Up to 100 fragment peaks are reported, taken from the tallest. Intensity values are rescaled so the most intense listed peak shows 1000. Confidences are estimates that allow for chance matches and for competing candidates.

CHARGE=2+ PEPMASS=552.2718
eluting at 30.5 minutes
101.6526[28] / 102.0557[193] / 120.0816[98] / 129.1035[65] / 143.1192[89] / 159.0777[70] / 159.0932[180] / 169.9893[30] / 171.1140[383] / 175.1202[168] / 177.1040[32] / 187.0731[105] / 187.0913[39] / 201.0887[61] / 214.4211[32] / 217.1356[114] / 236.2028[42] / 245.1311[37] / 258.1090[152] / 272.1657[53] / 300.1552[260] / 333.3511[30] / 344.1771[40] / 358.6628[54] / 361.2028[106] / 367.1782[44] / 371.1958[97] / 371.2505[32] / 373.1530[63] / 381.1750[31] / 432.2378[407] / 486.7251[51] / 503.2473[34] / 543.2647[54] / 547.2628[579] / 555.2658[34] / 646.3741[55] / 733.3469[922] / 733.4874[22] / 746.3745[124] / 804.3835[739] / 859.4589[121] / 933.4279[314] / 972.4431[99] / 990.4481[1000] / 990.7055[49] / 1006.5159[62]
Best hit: LGEAWDAWR (prob. 99%)
Formula: C51H70N14O14 | Theoretical neutral mass: 1102.5196 Da | Mass error: +8.6 ppm | Explained intensity: 85% | Cleavages seen: 8 of 8 | Neutral mass: 1102.529 Da | Stretches of unproven order: none
Fragment ions: 175.1202 -> y1+; 361.2028 -> y2+; 432.2378 -> y3+; 547.2628 -> y4+; 733.3469 -> y5+; 367.1782 -> y5++; 804.3835 -> y6+; 933.4279 -> y7+; 990.4481 -> y8+; 171.1140 -> b2+; 300.1552 -> b3+; 371.1958 -> b4+; 344.1771 -> y2-NH3+; 358.6628 -> y5-NH3++; 972.4431 -> y8-H2O+; 486.7251 -> y8-H2O++; 143.1192 -> a2+; 272.1657 -> a3+; 543.2647 -> parent-H2O++; 159.0777 -> internal-GE-CO; 187.0731 -> internal-GE; 201.0887 -> internal-EA; 258.1090 -> internal-GEA; 373.1530 -> internal-AWD; 102.0557 -> E immonium; 159.0932 -> W immonium

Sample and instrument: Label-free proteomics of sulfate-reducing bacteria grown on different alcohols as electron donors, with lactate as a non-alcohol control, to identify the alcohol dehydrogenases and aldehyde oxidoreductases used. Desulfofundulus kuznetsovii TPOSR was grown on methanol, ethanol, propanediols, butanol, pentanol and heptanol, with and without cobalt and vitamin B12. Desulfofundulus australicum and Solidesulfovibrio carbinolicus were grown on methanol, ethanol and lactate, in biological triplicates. Conditions of this sample: material: cells; genotype: wild type; treatment: electron donor: ethanol; dose: 20 mM; medium: sulfate basal medium with cobalt and vitamin B12; time: mid-exponential phase. Protease: trypsin. Instrument: Orbitrap Exploris 480, HCD.